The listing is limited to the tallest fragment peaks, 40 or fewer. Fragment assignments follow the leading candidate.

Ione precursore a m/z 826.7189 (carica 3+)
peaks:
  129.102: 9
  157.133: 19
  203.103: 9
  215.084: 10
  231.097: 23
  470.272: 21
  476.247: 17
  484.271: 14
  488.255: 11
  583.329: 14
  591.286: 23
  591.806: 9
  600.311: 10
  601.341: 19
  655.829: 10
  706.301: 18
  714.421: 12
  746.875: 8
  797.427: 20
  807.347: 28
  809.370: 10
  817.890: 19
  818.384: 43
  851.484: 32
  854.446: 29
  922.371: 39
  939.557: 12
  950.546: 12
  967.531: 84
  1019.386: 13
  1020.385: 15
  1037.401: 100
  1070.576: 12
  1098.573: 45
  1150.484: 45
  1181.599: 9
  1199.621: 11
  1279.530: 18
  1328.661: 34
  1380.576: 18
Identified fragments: 1037.401 [y9], 967.531 [b9], 1098.573 [b10], 1150.484 [y10], 922.371 [y8], 1328.661 [b12], 854.446 [b8], 807.347 [y7], 231.097 [TE internal], 797.427 [b7], 157.133 [a2], 1380.576 [y12], 1279.530 [y11], 706.301 [y6], 476.247 [y4], 1020.385 [y9-18 isotope], 583.329 [b5], 484.271 [b9^2+], 1019.386 [y9-18], 1070.576 [a10], 1199.621 [b11], 600.311 [b11^2+], 655.829 [b12-18^2+], 1181.599 [b11-18], 129.102 [y1-18], 203.103 [TE-28 internal], 591.806 [b11-17^2+]
Best match: ALQNRVDGLMTEIDDTDDNNTK
Certainty: near certain
PTMs: none
Monoisotopic mass: 2477.1340 Da
Precursor error: +0.3 ppm
Share of listed intensity explained: 74%
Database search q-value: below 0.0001
Source protein: B30.2/SPRY domain-containing protein (si:ch211-14a17.10, A0A8P4GA14)
Location: 562-583
Protein's organism: Dicentrarchus labrax
Order taken from the database: A1-R5, V6-D7, N19-K22

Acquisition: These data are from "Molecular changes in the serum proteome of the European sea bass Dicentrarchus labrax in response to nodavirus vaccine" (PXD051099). Organism: Dicentrarchus labrax. Recorded for this sample: material: blood serum. Proteins were proteolysed with trypsin. Recorded on Orbitrap Exploris 480.